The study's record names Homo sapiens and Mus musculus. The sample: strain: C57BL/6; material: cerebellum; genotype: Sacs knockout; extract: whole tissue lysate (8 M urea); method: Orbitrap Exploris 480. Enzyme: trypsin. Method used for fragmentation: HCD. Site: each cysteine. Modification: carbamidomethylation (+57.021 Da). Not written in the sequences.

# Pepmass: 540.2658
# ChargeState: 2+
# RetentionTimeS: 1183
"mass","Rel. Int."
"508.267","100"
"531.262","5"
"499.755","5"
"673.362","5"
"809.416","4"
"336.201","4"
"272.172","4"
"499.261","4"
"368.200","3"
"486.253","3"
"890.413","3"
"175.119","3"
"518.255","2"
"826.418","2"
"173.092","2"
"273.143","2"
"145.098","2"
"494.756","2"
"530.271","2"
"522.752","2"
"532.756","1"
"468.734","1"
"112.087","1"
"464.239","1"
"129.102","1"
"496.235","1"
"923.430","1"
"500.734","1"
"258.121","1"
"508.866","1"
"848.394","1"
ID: ATGDRTVM(ox)GR [moderate, 80%]; else anything else [very low, 20%]
Precursor neutral mass: 1078.517 Da
Fragment matches: 112.09 imm R-NH3 | 145.10 a2 | 173.09 b2 | 175.12 y1 | 336.20 y6-CH4SO 2+ | 368.20 y6 2+ | 496.24 y9-NH3 2+ | 508.27 precursor-CH4SO 2+ | 531.26 precursor-H2O 2+ | 848.39 b8 | 890.41 y8-NH3